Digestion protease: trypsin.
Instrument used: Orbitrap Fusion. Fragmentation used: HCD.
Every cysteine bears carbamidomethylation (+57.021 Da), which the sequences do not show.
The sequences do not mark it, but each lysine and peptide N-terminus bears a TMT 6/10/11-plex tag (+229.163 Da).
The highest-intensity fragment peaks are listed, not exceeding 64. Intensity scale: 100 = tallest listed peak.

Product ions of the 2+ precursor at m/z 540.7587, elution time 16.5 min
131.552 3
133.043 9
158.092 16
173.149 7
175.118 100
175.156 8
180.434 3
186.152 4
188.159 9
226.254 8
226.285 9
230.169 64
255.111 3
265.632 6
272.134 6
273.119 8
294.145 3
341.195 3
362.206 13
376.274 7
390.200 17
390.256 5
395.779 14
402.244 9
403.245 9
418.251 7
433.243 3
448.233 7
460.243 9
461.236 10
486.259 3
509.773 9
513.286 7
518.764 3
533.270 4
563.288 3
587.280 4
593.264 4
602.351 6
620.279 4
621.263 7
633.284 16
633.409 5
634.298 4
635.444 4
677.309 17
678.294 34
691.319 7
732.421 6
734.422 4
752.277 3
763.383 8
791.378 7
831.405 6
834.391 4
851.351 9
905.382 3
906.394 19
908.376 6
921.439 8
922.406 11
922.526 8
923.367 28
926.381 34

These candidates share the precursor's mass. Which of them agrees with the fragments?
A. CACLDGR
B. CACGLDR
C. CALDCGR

B
Tally of matched b and y ions: 8 for A, 10 for B and 6 for C.

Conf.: high, 99%
Assignments: 133.043 -> imm C(cam), 158.092 -> y1-NH3, 175.118 -> y1, 230.169 -> whole tag, 272.134 -> y2-H2O, 273.119 -> y2-NH3, 362.206 -> a1, 390.200 -> b1, 433.243 -> a2, 460.243 -> y4, 461.236 -> b2, 593.264 -> a3, 620.279 -> y5, 621.263 -> b3, 678.294 -> b4, 691.319 -> y6, 791.378 -> b5, 906.394 -> b6